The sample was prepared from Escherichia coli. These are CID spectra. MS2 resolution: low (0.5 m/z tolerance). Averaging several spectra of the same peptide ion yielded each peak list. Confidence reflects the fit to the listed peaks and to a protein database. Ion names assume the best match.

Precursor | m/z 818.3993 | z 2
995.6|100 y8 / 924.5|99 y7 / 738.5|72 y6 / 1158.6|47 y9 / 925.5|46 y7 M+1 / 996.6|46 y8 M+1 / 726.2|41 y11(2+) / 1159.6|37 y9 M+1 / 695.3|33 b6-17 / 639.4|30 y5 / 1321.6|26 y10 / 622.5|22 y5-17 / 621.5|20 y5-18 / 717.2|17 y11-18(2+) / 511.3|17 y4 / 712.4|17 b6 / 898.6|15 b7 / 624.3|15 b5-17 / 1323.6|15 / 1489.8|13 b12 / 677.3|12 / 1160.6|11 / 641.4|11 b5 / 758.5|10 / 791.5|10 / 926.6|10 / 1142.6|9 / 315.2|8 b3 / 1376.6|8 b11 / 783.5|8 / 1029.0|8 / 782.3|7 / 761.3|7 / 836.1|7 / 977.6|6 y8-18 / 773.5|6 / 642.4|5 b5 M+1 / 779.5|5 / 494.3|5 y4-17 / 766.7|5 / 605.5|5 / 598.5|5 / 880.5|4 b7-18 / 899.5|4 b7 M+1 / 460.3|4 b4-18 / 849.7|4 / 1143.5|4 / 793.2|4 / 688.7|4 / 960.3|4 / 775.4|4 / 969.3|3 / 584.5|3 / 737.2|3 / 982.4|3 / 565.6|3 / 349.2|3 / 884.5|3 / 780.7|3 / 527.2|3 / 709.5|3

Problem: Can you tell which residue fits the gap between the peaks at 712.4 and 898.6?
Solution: It works out to 186.2, which fits tryptophan (W) (residue mass 186.1).

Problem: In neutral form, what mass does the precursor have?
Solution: The value is 1634.784 Da, the product of (m/z − 1.00728) and 2.

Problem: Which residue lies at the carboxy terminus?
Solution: Lysine (K)

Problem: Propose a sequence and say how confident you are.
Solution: NAEYYAWVQNHLK (99%)

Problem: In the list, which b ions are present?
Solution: b3, b5, b6, b7, b11 and b12.

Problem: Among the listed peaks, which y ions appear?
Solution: y4, y5, y6, y7, y8, y9, y10 and y11.

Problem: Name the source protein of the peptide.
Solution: Lipopolysaccharide glucosyltransferase WaaG (waaG, P25740), residues 65 to 77.

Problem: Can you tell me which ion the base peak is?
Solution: The peak at m/z 995.6 comes from y8, that is, the last 8 residues (AWVQNHLK), charge 1+.